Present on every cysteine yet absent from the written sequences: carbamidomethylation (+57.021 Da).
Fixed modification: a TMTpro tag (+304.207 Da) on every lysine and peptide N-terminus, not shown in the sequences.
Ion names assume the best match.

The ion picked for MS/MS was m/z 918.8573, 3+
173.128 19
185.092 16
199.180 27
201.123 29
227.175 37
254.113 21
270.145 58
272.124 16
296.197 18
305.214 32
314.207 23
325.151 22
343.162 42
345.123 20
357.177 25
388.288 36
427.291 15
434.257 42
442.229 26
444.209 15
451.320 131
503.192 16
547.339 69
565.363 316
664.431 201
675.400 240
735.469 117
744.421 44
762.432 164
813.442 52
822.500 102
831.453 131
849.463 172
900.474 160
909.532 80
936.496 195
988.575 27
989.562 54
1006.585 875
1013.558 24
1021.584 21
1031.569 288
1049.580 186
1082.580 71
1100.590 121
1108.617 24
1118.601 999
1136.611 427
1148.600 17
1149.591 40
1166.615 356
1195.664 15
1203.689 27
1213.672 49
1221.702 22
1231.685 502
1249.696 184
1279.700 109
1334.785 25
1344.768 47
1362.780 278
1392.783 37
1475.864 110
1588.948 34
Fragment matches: 173.128 int. SL-CO | 185.092 int. PS | 199.180 int. LL-CO | 201.123 int. SL | 227.175 int. LL | 254.113 int. PSS-H2O | 272.124 int. PSS | 296.197 int. LSL-H2O | 305.214 cleaved tag | 314.207 int. LSL | 343.162 int. PSSA | 345.123 int. CPS | 427.291 int. LSLL | 434.257 b1+ | 442.229 int. PSSAV | 451.320 y1+ | 547.339 b2+ | 565.363 y2+ | 664.431 y3+ | 675.400 b3+ | 735.469 y4+ | 744.421 b4-H2O+ | 762.432 b4+ | 822.500 y5+ | 831.453 b5-H2O+ | 849.463 b5+ | 909.532 y6+ | 936.496 b6+ | 988.575 y7-H2O+ | 989.562 y7-NH3+ | 1006.585 y7+ | 1021.584 a7+ | 1031.569 b7-H2O+ | 1049.580 b7+ | 1108.617 a8+ | 1118.601 b8-H2O+ | 1136.611 b8+ | 1148.600 y8-H2O+ | 1149.591 y8-NH3+ | 1166.615 y8+ | 1221.702 a9+ | 1231.685 b9-H2O+ | 1249.696 b9+ | 1279.700 y9+ | 1334.785 a10+ | 1344.768 b10-H2O+ | 1362.780 b10+ | 1392.783 y10+ | 1475.864 b11+ | 1588.948 b12+
Call: ELQSSSLSLLLLCPSSAVNK
Probability correct: 99%
Modifications: only the fixed ones | Monoisotopic mass: 2753.5494 Da | Bonds covered: 19 of 19 | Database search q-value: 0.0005 | Measured neutral mass: 2753.550 Da

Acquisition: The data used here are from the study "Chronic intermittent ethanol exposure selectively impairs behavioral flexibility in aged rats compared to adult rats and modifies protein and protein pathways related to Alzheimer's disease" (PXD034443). Species sampled: Rattus norvegicus. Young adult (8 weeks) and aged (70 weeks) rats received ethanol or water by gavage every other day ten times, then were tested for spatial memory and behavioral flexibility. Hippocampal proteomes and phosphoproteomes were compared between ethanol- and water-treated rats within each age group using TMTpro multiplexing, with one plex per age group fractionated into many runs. Sample details: material: hippocampus; time: aged (70 weeks old at start); tmt mix: ethanol gavage and water gavage rats; fraction: 5. Protease: trypsin. Note that the instrument was Q Exactive HF.